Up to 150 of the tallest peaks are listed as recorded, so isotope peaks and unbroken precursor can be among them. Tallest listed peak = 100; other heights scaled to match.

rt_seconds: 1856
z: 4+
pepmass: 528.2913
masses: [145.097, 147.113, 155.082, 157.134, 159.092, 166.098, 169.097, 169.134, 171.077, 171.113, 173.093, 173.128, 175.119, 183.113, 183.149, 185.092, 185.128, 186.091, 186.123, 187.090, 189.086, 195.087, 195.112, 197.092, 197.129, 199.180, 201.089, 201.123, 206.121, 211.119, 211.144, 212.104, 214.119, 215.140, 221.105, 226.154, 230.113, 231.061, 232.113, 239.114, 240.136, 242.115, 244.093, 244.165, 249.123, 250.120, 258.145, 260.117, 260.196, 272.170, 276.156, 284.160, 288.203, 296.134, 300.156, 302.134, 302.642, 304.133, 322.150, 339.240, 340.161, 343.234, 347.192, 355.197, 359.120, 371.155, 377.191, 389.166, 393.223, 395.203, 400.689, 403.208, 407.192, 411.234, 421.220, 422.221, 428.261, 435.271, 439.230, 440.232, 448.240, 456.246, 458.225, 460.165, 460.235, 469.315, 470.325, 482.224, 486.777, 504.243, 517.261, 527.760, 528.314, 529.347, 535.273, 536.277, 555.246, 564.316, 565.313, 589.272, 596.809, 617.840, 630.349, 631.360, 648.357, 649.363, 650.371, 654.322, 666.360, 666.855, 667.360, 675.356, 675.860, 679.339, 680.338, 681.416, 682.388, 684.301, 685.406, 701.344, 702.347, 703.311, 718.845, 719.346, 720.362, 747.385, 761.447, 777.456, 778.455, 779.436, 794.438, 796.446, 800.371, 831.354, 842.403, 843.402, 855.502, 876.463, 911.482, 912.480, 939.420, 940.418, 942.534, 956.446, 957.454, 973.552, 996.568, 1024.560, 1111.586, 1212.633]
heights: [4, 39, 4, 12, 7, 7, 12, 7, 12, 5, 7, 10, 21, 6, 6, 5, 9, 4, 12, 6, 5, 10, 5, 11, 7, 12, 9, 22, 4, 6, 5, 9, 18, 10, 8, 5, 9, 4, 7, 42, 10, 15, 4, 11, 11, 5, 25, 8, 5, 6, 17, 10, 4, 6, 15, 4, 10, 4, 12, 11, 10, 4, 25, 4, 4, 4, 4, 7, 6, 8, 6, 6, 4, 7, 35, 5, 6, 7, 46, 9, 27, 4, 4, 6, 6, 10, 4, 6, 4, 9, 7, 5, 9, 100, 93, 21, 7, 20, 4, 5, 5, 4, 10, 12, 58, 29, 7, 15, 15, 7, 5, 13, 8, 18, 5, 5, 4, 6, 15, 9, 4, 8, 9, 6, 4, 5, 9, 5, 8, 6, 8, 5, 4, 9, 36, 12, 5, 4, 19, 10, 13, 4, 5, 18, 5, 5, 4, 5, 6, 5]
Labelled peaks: 145.097 is internal-TA-28, 147.113 is y1, 155.082 is internal-TA-18, 169.134 is internal-VP-28, 171.077 is internal-ST-18, 173.093 is internal-TA, 173.128 is internal-TV-28, 183.113 is internal-TV-18, 183.149 is internal-PL-28, 189.086 is internal-ST, 197.129 is internal-VP, 201.089 is internal-AE, 201.123 is internal-TV, 211.119 is a2, 211.144 is internal-PL, 212.104 is internal-TQ-18, 215.140 is internal-LT, 221.105 is b2-18, 230.113 is internal-TQ, 231.061 is internal-DD, 239.114 is b2, 244.093 is internal-QD, 258.145 is y2-18, 276.156 is y2, 302.134 is internal-TAE, 322.150 is b3-18, 339.240 is internal-PLK, 340.161 is b3, 343.234 is internal-KLT, 347.192 is y3, 359.120 is internal-QDD, 389.166 is internal-STAE, 411.234 is a4, 421.220 is b4-18, 422.221 is b4-18+i, 439.230 is b4, 440.232 is b4+i, 448.240 is y4, 458.225 is internal-LTQD, 460.165 is internal-TQDD, 517.261 is y5-18, 535.273 is y5, 536.277 is y5+i, 617.840 is b11^2, 630.349 is y6-18, 631.360 is b6-18, 648.357 is y6, 649.363 is y6+i, 650.371 is y6+2i, 675.356 is b12^2, 675.860 is b12^2+i, 761.447 is y7, 777.456 is b7, 779.436 is b14-18^2, 876.463 is y8
Putative peptide: HTTVPLKLTQDDLLSTAEK
Est. probability: 99%
Modified residues: none; Chemical formula: C92H156N24O32; Theoretical neutral mass: 2109.1317 Da; Bond coverage: 12 of 18; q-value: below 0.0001; From protein: Galectin carbohydrate recognition domain (EmuJ_000226500, A0A087W1R9); Protein positions: 672-690; Species: Echinococcus multilocularis; Neutral mass: 2109.136 Da; Residues whose order the peaks leave open: H1-T2, P5-K7, L8-D11

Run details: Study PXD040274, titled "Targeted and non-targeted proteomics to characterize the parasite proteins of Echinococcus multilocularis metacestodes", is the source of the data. Derived from Echinococcus multilocularis. Sample details: material: metacestode vesicle tissue; method: nanoLC C18, Q Exactive, data-dependent label-free. Enzyme: trypsin. Fragmentation: HCD.